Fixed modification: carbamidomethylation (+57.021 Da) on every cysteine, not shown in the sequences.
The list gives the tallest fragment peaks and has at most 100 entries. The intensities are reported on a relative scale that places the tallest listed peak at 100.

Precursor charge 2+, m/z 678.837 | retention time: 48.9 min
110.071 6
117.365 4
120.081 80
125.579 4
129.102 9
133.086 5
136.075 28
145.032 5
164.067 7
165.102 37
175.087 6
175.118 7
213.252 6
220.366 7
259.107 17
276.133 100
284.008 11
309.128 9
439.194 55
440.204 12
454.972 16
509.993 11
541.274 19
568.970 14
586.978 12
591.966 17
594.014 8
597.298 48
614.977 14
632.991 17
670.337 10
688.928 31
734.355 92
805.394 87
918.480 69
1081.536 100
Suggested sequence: FQYLAHTYASR (0.99)
Modifications: none
Theoretical neutral mass: 1355.6622 Da
Explained intensity: 72%
Cleavages seen: 6 of 10
From protein: Carboxypeptidase M (CPM, P14384)
Observed mass: 1355.659 Da
Peak annotations:
y9 1081.536
b2 276.133
y6 734.355
y7 805.394
imm(F) 120.081
y8 918.480
b3 439.194
y5 597.298
imm(Y) 136.075
y9++ 541.274
b2-NH3 259.107
y1 175.118
imm(H) 110.071

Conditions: The sample originates from Homo sapiens. The peptide ions were fragmented by HCD.